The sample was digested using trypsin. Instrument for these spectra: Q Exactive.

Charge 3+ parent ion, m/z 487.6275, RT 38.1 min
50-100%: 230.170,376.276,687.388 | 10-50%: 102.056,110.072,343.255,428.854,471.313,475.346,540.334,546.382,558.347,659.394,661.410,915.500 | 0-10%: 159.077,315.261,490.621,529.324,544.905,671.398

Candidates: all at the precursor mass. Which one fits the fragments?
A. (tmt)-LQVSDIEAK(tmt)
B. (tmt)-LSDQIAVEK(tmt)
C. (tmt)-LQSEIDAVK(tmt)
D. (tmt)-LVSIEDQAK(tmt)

The answer is C.

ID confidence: 99%
Assigned peaks: E immonium = 102.056, tag ion = 230.170, a1 = 315.261, b1 = 343.255, y1 = 376.276, b2 = 471.313, y2 = 475.346, b3-H2O = 540.334, y3 = 546.382, b3 = 558.347, a4 = 659.394, y4 = 661.410, b4 = 687.388, b6 = 915.500